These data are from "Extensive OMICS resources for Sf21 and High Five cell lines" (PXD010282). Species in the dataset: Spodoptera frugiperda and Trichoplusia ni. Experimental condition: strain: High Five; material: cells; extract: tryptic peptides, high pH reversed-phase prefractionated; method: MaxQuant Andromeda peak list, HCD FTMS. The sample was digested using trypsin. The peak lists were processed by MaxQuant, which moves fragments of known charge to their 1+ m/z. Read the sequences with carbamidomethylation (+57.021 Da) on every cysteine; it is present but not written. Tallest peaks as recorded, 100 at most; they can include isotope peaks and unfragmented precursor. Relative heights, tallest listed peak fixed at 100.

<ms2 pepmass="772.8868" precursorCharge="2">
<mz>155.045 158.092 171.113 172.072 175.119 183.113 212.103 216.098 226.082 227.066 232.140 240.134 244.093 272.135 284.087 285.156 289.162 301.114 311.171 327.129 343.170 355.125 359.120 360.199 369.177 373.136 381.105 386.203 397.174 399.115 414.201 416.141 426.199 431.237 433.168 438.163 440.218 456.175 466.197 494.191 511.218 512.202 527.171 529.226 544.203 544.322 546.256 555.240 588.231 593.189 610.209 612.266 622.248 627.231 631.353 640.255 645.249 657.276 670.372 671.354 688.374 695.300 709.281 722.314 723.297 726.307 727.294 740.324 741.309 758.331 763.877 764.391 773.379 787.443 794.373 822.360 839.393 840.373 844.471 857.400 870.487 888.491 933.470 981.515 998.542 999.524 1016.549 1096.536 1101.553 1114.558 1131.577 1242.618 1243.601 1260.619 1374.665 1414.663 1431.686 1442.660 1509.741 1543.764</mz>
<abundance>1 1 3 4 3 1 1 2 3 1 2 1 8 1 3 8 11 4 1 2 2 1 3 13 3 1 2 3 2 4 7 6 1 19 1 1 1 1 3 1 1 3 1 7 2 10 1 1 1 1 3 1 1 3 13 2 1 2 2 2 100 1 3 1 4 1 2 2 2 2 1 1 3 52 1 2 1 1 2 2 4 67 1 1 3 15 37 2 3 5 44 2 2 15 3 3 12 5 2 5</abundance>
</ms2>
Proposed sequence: IGNEDQTVGSIAAGGR
Confidence in the match: very high, 99%
Other possibilities: none
Mods: none; Molecular formula: C62H105N21O25; Monoisotopic mass: 1543.7590 Da; Share of listed intensity explained: 84%; Bond coverage: 15 of 15; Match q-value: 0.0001; Protein match: histidine--tRNA ligase (LOC113508450, A0A7E5X2A1); Location: 438-453; Organism: Trichoplusia ni; Observed mass: 1543.759 Da; Order taken from the database: none
Assignments: 158.09 (y1-NH3) | 171.11 (b2) | 172.07 (internal GN) | 175.12 (y1) | 216.10 (internal NE-CO) | 226.08 (internal NE-H2O) | 232.14 (y2) | 244.09 (internal NE) | 272.14 (y3-NH3) | 285.16 (b3) | 289.16 (y3) | 301.11 (internal GNE) | 343.17 (y4-NH3) | 355.13 (internal EDQ-H2O) | 359.12 (internal NED) | 360.20 (y4) | 373.14 (internal EDQ) | 386.20 (a4) | 397.17 (b4-NH3) | 414.20 (b4) | 416.14 (internal GNED) | 431.24 (y5) | 511.22 (b5-H2O) | 512.20 (b5-NH3) | 529.23 (b5) | 544.32 (y6) | 631.35 (y7) | 640.26 (b6-NH3) | 671.35 (y8-NH3) | 688.37 (y8) | 740.32 (b7-H2O) | 741.31 (b7-NH3) | 758.33 (b7) | 763.88 (precursor-H2O^2) | 787.44 (y9) | 839.39 (b8-H2O) | 840.37 (b8-NH3) | 857.40 (b8) | 870.49 (y10-H2O) | 888.49 (y10) | 998.54 (y11-H2O) | 999.52 (y11-NH3) | 1016.55 (y11) | 1096.54 (b11-H2O) | 1131.58 (y12) | 1242.62 (y13-H2O) | 1243.60 (y13-NH3) | 1260.62 (y13) | 1374.67 (y14) | 1414.66 (y15-NH3) | 1431.69 (y15)